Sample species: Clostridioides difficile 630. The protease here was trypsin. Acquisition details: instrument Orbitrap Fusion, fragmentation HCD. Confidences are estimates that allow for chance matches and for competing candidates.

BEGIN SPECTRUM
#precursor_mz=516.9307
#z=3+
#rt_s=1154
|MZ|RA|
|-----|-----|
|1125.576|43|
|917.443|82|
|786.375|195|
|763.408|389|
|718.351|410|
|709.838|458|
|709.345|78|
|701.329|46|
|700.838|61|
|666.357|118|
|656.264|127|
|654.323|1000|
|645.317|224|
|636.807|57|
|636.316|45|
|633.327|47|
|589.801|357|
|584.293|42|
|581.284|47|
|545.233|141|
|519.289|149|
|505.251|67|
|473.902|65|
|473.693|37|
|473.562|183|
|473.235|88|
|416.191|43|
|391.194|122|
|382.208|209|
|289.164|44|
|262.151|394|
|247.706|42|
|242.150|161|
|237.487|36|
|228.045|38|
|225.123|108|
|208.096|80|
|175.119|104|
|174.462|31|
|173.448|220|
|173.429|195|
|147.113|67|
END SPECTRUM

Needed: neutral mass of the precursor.
1547.770 Da, from (m/z − 1.00728) × 3.

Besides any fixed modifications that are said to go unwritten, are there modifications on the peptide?
No.

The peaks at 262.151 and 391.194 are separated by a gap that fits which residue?
The match is glutamate (E): gap 129.043, residue mass 129.043.

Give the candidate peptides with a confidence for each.
LQESGRDPFKESR - 0.99

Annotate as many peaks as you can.
y1	175.119
b2-NH3	225.123
b2	242.150
y2	262.151
y6++	382.208
y3	391.194
internal SGRD	416.191
y4	519.289
y10-NH3++	581.284
y10++	589.801
y11-H2O++	645.317
y11++	654.323
y5	666.357
y12-H2O++	709.345
y12-NH3++	709.838
y12++	718.351
y6	763.408
b7	786.375

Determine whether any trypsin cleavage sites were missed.
2 altogether: after R6 and K10.

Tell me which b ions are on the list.
b2 and b7.

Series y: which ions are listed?
y1, y2, y3, y4, y5, y6, y10, y11 and y12.

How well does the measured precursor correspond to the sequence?
The deviation from the calculated m/z of 516.9303 is +0.7 ppm.